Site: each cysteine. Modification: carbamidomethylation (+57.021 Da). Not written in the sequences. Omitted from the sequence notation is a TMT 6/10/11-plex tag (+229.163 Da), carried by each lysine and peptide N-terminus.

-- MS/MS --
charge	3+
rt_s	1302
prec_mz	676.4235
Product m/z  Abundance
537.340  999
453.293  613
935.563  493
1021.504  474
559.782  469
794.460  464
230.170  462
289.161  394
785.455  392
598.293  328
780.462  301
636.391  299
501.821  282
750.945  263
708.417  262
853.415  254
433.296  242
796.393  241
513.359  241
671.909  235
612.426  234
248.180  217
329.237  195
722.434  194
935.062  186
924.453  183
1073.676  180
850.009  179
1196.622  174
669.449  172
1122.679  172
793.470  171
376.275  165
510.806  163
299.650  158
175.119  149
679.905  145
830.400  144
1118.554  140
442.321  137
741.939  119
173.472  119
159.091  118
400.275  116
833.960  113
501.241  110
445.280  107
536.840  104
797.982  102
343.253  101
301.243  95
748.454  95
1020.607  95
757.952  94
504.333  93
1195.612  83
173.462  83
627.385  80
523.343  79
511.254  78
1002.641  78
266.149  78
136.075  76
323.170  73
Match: VLAVGPGALDKDGK
ID confidence: very likely, 90%
Modified residues: only the fixed ones
Theoretical neutral mass: 2026.2395 Da
Error: +4.5 ppm
Backbone bonds with an ion: 9 of 13
Taxon: Chaetomium thermophilum
Precursor neutral mass: 2026.249 Da
Annotation: 230.170 -> intact tag, 266.149 -> y3-NH3++, 301.243 -> a1, 329.237 -> b1, 376.275 -> y1, 433.296 -> y2, 442.321 -> b2, 453.293 -> y4++, 510.806 -> y5++, 513.359 -> b3, 612.426 -> b4, 669.449 -> b5, 679.905 -> y9++, 708.417 -> y10++, 757.952 -> y11++, 793.470 -> y12++, 797.982 -> b12++, 850.009 -> y13++, 1020.607 -> y5, 1122.679 -> b10

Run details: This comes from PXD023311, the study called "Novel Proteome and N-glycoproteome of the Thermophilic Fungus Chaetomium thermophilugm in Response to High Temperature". Organism of origin: Thermochaetoides thermophila. Recorded for this sample: strain: CGMCC 3.17990; material: mycelium; medium: CCM medium; time: 3 days growth; temperature: 30, 50 and 55 °C mixed in one TMT set; fraction: 12. Cleavage enzyme: trypsin. The measurements used Q Exactive Plus as the mass spectrometer and HCD for fragmentation.